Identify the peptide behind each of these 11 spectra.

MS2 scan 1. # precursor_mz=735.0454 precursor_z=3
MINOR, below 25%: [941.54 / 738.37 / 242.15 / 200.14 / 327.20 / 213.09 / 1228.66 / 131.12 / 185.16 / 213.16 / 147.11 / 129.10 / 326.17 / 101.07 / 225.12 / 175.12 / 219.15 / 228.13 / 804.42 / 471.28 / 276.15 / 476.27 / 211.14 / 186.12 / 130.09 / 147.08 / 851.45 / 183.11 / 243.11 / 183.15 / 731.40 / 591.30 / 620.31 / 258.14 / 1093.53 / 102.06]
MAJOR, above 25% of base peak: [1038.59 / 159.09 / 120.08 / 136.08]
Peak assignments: 147.11 is y1, 276.15 is y2, 476.27 is y4, 591.30 is y5, 738.37 is y6, 851.45 is y7, 213.16 is b2, 327.20 is b3, 129.10 is y1-H2O, 130.09 is y1-NH3, 258.14 is y2-H2O, 185.16 is a2, 101.07 is Q immonium, 102.06 is E immonium, 120.08 is F immonium
First choice: VLNVQDAEQINQLFDSIEK
Assignment confidence: 99%
Other candidates: nothing close

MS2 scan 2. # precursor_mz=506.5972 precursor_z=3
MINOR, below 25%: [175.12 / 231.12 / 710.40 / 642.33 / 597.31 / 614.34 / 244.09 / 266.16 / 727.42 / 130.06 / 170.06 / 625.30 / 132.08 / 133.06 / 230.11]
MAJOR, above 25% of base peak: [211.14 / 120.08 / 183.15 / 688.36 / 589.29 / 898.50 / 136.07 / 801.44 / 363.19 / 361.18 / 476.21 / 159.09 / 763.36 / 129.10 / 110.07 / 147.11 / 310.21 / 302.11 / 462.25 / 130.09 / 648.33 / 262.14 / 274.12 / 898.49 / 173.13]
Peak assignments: 147.11 is y1, 262.14 is y2, 363.19 is y3, 462.25 is y4, 648.33 is y5, 763.36 is y6, 266.16 is b2, 642.33 is b5, 129.10 is y1-H2O, 130.09 is y1-NH3, 625.30 is b5-NH3, 614.34 is a5, 110.07 is H immonium, 120.08 is F immonium, 159.09 is W immonium
First choice: KHTQFIDWVTDK
Assignment confidence: 99%
Other candidates: nothing close

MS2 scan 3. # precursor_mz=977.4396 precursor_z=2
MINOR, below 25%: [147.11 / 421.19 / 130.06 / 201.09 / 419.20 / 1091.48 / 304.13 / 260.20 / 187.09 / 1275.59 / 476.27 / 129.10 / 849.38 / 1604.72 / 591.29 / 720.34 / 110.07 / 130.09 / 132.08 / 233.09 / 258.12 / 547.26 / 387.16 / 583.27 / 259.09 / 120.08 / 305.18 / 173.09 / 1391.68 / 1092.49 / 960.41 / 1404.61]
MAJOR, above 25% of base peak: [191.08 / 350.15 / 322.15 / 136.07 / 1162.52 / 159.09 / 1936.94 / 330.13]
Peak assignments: 147.11 is y1, 260.20 is y2, 476.27 is y4, 591.29 is y5, 720.34 is y6, 849.38 is y7, 1091.48 is y9, 1162.52 is y10, 1275.59 is y11, 1604.72 is y14, 350.15 is b2, 421.19 is b3, 129.10 is y1-H2O, 130.09 is y1-NH3, 960.41 is b8-NH3, 322.15 is a2, 173.09 is internal AE-CO, 201.09 is internal AE, 258.12 is internal WA, 259.09 is internal EE, 330.13 is internal AEE, 387.16 is internal WAE, 136.07 is Y immonium, 159.09 is W immonium
First choice: YWAEELANQEEDSELK
Assignment confidence: 99%
Other candidates: nothing close

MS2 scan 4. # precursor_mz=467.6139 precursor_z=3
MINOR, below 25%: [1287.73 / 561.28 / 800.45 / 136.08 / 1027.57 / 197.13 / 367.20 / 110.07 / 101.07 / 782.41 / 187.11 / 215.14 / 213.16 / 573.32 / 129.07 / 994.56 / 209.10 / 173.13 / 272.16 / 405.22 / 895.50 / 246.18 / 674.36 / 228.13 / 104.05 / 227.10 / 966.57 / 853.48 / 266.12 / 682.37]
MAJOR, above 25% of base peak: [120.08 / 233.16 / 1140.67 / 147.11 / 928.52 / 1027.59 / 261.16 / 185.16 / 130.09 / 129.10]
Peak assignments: 147.11 is y1, 246.18 is y2, 573.32 is y5, 800.45 is y7, 928.52 is y8, 1027.59 is y9, 1140.67 is y10, 1287.73 is y11, 261.16 is b2, 129.10 is y1-H2O, 130.09 is y1-NH3, 233.16 is a2, 185.16 is internal IV-CO, 213.16 is internal IV, 227.10 is internal PE, 228.13 is internal VQ, 101.07 is Q immonium, 120.08 is F immonium
First choice: LFIVQARPETVK
Assignment confidence: 99%
Other candidates: nothing close

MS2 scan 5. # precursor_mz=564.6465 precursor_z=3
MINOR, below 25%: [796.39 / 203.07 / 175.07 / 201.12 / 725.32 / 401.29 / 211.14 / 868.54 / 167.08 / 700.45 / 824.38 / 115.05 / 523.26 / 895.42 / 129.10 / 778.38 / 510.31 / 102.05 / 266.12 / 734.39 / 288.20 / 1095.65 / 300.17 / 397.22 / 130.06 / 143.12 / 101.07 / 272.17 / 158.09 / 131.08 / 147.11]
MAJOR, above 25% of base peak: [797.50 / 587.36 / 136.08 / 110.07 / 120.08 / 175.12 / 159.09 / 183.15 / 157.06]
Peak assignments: 175.12 is y1, 288.20 is y2, 401.29 is y3, 587.36 is y4, 700.45 is y5, 797.50 is y6, 868.54 is y7, 203.07 is b2, 725.32 is b7, 824.38 is b8, 895.42 is b9, 158.09 is y1-NH3, 175.07 is a2, 796.39 is a8, 183.15 is internal PI-CO, 201.12 is internal SL, 211.14 is internal PI, 266.12 is internal HQ, 272.17 is internal IW-CO, 300.17 is internal IW, 397.22 is internal PIW, 510.31 is internal PIWL, 101.07 is Q immonium, 110.07 is H immonium, 159.09 is W immonium
First choice: SDGSLHQVAPIWLIR
Assignment confidence: 99%
Other candidates: nothing close

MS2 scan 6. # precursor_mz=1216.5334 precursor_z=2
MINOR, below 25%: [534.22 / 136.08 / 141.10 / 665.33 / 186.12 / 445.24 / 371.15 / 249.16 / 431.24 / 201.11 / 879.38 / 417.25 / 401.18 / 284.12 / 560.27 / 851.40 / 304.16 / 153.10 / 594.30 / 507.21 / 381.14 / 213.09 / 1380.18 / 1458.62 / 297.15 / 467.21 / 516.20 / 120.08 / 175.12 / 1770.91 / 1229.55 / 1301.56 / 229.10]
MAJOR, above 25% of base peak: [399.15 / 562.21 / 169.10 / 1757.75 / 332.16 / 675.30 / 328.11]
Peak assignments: 175.12 is y1, 431.24 is y4, 594.30 is y5, 665.33 is y6, 851.40 is y7, 1229.55 is y10, 1458.62 is y12, 1757.75 is y15, 879.38 is y15^2, 328.11 is b3, 399.15 is b4, 562.21 is b5, 675.30 is b6, 381.14 is b4-H2O, 371.15 is a4, 534.22 is a5, 141.10 is internal PA-CO, 169.10 is internal PA, 201.11 is internal PM-CO, 213.09 is internal DP, 229.10 is internal PM, 284.12 is internal DPA, 332.16 is internal PAY, 445.24 is internal PAYI, 136.08 is Y immonium
First choice: DDPAYIPMANDYNTWAYNAAR
Assignment confidence: 98%
Other candidates: nothing close

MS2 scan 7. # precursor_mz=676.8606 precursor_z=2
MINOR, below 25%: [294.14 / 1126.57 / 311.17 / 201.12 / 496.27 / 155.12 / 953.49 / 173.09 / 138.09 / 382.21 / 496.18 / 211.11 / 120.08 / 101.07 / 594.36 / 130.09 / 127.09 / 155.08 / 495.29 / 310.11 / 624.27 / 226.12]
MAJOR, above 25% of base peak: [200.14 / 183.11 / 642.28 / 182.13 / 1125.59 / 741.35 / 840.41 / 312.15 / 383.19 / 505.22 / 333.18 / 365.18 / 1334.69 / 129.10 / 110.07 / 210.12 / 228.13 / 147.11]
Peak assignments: 147.11 is y1, 333.18 is y3, 505.22 is y5, 642.28 is y6, 741.35 is y7, 840.41 is y8, 953.49 is y9, 1125.59 is y11, 228.13 is b2, 129.10 is y1-H2O, 130.09 is y1-NH3, 624.27 is y6-H2O, 210.12 is b2-H2O, 211.11 is b2-NH3, 311.17 is b3-H2O, 312.15 is b3-NH3, 382.21 is b4-H2O, 383.19 is b4-NH3, 495.29 is b5-H2O, 496.27 is b5-NH3, 594.36 is b6-H2O, 101.07 is a1, 200.14 is a2, 155.08 is internal TA-H2O, 173.09 is internal TA, 183.11 is internal VT-H2O, 201.12 is internal VT, 310.11 is internal HGD, 110.07 is H immonium
First choice: QVTALVVHGDGEK
Assignment confidence: 99%
Other candidates: nothing close

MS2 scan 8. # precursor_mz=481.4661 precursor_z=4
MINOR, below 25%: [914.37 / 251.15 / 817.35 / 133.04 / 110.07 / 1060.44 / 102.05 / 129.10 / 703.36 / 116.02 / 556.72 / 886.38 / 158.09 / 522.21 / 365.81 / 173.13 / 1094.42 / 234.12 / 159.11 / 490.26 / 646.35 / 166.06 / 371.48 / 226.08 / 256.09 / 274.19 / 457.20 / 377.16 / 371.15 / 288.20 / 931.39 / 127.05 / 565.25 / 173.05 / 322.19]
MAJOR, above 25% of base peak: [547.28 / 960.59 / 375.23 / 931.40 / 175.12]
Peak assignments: 175.12 is y1, 274.19 is y2, 375.23 is y3, 490.26 is y4, 547.28 is y5, 646.35 is y6, 703.36 is y7, 251.15 is b2, 322.19 is b3, 817.35 is b7, 931.40 is b8, 1060.44 is b9, 158.09 is y1-NH3, 914.37 is b8-NH3, 457.20 is b8-H2O^2, 522.21 is b9-NH3^2, 173.05 is internal GD, 102.05 is E immonium, 110.07 is H immonium, 133.04 is C(cam) immonium
First choice: LHAHDENNEC[+57.0215]GVGDTVR
Assignment confidence: 99%
Other candidates: nothing close

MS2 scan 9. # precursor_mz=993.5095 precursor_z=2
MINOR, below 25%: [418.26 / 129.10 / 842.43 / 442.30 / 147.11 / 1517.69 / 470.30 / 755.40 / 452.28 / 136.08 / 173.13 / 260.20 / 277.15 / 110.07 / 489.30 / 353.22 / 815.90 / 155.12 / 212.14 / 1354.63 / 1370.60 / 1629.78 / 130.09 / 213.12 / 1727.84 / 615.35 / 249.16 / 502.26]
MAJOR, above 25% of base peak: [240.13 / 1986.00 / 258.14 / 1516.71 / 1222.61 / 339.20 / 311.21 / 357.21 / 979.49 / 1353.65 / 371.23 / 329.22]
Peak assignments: 147.11 is y1, 260.20 is y2, 418.26 is y4, 489.30 is y5, 755.40 is y7, 842.43 is y8, 979.49 is y9, 1222.61 is y12, 1353.65 is y13, 1516.71 is y14, 1629.78 is y15, 258.14 is b3, 357.21 is b4, 470.30 is b5, 130.09 is y1-NH3, 240.13 is b3-H2O, 339.20 is b4-H2O, 452.28 is b5-H2O, 615.35 is b6-H2O, 129.10 is a2, 329.22 is a4, 442.30 is a5, 1986.00 is parent, 249.16 is internal IY-CO, 277.15 is internal IY, 371.23 is internal GTVI, 110.07 is H immonium, 136.08 is Y immonium
First choice: VGTVIYMGSVHSHEASALK
Assignment confidence: 99%
Other candidates: nothing close

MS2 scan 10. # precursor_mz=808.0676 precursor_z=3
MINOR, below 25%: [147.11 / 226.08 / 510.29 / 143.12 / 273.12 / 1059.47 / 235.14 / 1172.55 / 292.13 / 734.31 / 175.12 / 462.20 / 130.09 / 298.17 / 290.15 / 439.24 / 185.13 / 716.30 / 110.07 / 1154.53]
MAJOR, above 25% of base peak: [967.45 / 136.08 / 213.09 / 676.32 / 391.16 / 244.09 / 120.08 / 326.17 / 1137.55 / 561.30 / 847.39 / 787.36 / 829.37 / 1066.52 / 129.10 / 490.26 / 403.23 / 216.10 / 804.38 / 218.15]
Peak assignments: 147.11 is y1, 218.15 is y2, 403.23 is y4, 490.26 is y5, 561.30 is y6, 676.32 is y7, 804.38 is y8, 967.45 is y9, 1066.52 is y10, 1137.55 is y11, 244.09 is b2, 391.16 is b3, 462.20 is b4, 734.31 is b8, 847.39 is b9, 1059.47 is b11, 1172.55 is b12, 129.10 is y1-H2O, 130.09 is y1-NH3, 787.36 is y8-NH3, 226.08 is b2-H2O, 716.30 is b8-H2O, 1154.53 is b12-H2O, 216.10 is a2, 185.13 is internal IA, 213.09 is internal PD, 273.12 is internal SGQ, 292.13 is internal YQ, 326.17 is internal IPD, 510.29 is internal PDLIA, 120.08 is F immonium, 136.08 is Y immonium
First choice: NEFATGGGIPDLIAVYQDASGQAK
Assignment confidence: 99%
Other candidates: nothing close

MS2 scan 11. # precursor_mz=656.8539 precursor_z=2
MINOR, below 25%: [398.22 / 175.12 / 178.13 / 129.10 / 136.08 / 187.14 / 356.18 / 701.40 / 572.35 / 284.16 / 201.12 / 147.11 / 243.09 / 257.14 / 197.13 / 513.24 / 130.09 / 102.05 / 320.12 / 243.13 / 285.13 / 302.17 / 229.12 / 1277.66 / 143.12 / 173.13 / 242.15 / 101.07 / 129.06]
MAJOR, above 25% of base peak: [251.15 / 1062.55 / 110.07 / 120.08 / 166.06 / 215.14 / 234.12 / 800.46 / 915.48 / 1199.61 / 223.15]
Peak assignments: 175.12 is y1, 572.35 is y5, 701.40 is y6, 800.46 is y7, 915.48 is y8, 1062.55 is y9, 1199.61 is y10, 251.15 is b2, 398.22 is b3, 513.24 is b4, 223.15 is a2, 201.12 is internal VE-CO, 229.12 is internal VE, 257.14 is internal HF-CO, 285.13 is internal HF, 102.05 is E immonium, 110.07 is H immonium, 120.08 is F immonium
First choice: LHFDVEVANIR
Assignment confidence: 99%
Other candidates: nothing close

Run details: Proteolytic enzyme: trypsin. Mass spectrometer used: Q Exactive. Fragment m/z values are singly charged equivalents where a charge could be assigned, and as recorded otherwise.